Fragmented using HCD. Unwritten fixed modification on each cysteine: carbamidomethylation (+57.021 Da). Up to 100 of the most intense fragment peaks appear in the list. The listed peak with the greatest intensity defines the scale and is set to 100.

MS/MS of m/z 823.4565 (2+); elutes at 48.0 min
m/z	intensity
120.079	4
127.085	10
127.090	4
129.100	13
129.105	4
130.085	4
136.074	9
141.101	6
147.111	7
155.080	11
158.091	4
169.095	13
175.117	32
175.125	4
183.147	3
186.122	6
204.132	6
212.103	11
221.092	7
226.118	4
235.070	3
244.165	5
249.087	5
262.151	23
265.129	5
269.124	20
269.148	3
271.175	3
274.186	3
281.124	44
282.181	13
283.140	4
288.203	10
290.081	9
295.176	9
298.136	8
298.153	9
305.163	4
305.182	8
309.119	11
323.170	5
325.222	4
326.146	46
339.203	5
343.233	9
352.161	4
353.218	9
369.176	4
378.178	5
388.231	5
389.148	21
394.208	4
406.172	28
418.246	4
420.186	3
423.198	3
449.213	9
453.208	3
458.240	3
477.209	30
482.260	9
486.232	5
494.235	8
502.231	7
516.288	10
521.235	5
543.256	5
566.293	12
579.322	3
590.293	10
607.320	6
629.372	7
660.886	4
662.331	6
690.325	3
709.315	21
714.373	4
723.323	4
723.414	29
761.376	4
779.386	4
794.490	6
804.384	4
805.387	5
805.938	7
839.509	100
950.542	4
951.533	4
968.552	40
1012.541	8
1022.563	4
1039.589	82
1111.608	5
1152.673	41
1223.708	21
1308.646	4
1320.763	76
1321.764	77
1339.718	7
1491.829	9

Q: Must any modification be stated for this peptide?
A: None to report.

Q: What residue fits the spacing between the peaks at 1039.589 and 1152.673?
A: Taking the difference yields 113.084, in agreement with leucine or isoleucine (L/I), residue mass 113.084.

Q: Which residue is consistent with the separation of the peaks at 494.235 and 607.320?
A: The step is 113.085; leucine or isoleucine (L/I) has residue mass 113.084 and matches it.

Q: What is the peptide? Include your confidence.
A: GPGNPALAEPLIQNVR
Conf.: 99%

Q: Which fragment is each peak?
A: 127.085 a(2) | 141.101 internal PA-CO | 155.080 b(2) | 158.091 y(1)-NH3 | 169.095 internal PA | 175.117 y(1) | 212.103 b(3) | 269.124 internal PGN | 274.186 y(2) | 282.181 internal PAL | 283.140 internal NPA | 298.153 a(4) | 309.119 b(4)-NH3 | 326.146 b(4) | 353.218 internal PALA | 388.231 y(3) | 406.172 b(5)-NH3 | 423.198 b(5) | 477.209 b(6)-NH3 | 482.260 internal PALAE | 494.235 b(6) | 516.288 y(4) | 579.322 a(7) | 590.293 b(7)-NH3 | 607.320 b(7) | 629.372 y(5) | 660.886 y(12)(2+) | 839.509 y(7) | 950.542 y(8)-H2O | 951.533 y(8)-NH3 | 968.552 y(8) | 1022.563 y(9)-NH3 | 1039.589 y(9) | 1152.673 y(10) | 1223.708 y(11) | 1320.763 y(12) | 1321.764 y(12) isotope | 1491.829 y(14)